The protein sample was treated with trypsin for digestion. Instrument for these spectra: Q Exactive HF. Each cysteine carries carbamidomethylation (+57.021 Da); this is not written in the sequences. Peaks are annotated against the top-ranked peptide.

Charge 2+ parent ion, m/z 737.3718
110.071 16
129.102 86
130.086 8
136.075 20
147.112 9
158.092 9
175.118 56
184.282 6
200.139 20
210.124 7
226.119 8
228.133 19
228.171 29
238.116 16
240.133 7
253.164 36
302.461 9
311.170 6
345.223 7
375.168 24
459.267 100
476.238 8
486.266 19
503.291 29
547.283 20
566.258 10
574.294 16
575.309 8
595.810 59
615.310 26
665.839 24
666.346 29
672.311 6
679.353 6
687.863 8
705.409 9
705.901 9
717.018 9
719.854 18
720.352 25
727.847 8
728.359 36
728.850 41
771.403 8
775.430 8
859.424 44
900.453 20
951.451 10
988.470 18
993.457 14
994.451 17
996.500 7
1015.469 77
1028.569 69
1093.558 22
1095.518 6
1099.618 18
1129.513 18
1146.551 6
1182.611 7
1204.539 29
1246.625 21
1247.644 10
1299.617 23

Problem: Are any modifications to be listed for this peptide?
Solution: Modifications to report: none.

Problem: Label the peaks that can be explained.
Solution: y1 +R at 175.118; y3 +VA at 345.223; y4 +N at 459.267; y5 +D at 574.294; y8 +GVE at 859.424; y9 +E at 988.470; y11 +SE at 1204.539; b4 at 486.266; b5 +E at 615.310; b7 +GV at 771.403; b9 +ED at 1015.469; b10 +N at 1129.513; b12 +VA at 1299.617; y1-NH3 at 158.092; y12-NH3^2 at 672.311; b2-NH3 at 253.164; parent-H2O^2 at 728.359; parent-NH3^2 at 728.850

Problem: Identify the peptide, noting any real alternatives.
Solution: LRSEEGVEDNVAR, probability 0.99